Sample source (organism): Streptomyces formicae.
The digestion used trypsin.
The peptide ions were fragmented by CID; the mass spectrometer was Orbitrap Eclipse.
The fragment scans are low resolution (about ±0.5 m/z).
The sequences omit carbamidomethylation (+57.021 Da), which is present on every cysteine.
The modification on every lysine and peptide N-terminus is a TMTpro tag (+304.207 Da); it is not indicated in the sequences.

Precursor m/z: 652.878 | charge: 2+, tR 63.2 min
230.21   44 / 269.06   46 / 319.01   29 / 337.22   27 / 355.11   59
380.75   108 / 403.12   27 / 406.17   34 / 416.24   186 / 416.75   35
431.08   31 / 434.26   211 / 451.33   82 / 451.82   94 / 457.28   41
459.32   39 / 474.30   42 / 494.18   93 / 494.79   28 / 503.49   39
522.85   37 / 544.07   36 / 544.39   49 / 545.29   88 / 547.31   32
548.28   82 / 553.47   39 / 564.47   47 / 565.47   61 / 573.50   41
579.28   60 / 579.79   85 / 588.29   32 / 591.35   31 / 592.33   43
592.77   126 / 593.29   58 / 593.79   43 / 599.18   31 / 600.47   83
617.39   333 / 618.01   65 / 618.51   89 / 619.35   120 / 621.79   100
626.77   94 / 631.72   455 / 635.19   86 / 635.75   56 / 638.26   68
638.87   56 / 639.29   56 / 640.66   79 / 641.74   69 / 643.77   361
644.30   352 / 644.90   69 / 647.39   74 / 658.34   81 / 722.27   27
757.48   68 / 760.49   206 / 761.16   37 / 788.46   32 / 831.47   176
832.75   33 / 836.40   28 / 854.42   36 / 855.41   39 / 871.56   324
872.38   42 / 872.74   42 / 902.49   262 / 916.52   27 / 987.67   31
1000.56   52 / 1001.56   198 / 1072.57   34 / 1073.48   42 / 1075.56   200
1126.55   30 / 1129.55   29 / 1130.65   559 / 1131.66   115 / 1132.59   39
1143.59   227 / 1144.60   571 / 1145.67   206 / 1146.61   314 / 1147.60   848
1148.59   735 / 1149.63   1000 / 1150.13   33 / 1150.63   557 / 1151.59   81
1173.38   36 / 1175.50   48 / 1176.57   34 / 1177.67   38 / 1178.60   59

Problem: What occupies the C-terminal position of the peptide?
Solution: R, that is, arginine.

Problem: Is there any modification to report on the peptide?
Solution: No, nothing to report.

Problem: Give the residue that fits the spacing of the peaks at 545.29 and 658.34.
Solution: Observed 113.05, residue mass 113.08, matched to leucine or isoleucine (L/I).

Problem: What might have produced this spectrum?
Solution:
#1 ENVIAAVER (99%)

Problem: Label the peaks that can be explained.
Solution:
a1	406.17
b1	434.26
y4-NH3	457.28
y4	474.30
y5	545.29
b2	548.28
a3	619.35
p-H2O++	643.77
b3	647.39
y6	658.34
y7	757.48
b4	760.49
b5	831.47
y8	871.56
y8 isotope	872.38
b6	902.49
b7	1001.56
b8	1130.65
b8 isotope	1131.66

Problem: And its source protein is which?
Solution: Alkaline shock protein 23 (KY5_6522c, A0A291QIA6), residues 132 to 140; it is shared, with other genes numbering 1.